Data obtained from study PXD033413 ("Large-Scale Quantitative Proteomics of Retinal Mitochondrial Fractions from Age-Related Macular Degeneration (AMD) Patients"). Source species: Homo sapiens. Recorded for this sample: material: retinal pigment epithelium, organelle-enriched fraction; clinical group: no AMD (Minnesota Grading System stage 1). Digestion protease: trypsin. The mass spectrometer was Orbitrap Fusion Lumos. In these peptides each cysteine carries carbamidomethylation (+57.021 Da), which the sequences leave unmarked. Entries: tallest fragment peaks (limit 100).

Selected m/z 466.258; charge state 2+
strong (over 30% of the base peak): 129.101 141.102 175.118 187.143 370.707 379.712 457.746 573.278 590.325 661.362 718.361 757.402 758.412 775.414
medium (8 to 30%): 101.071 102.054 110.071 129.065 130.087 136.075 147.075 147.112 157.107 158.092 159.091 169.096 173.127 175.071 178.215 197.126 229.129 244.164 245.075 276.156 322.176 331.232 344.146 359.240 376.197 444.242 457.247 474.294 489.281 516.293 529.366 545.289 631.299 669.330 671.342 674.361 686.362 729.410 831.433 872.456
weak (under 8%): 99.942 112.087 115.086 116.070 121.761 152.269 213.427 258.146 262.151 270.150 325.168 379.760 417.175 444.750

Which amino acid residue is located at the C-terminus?
Arginine, written R.

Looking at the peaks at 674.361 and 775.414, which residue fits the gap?
The gap comes to 101.053. The residue that fits is threonine (T), residue mass 101.048.

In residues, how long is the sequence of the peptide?
7 residues long.

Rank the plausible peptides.
  RTWELAR, 0.99

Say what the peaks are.
  175.118 y1 +R
  359.240 y3 +LA
  674.361 y5 +WE
  775.414 y6 +T
  444.242 b3 +RTW
  573.278 b4 +E
  686.362 b5 +L
  757.402 b6 +A
  157.107 y1-H2O
  158.092 y1-NH3
  229.129 y2-NH3
  669.330 b5-NH3
  729.410 a6
  457.247 prec-H2O^2+
  457.746 prec-NH3^2+
  417.175 TWE internal
  102.054 E immonium
  112.087 R-NH3 immonium
  159.091 W immonium

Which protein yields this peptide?
Proline dehydrogenase 1, mitochondrial (PRODH, O43272), residues 66 to 72.

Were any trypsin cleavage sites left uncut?
Yes, 1; the enzyme did not cut after R1.

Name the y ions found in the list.
y1, y3, y5 and y6.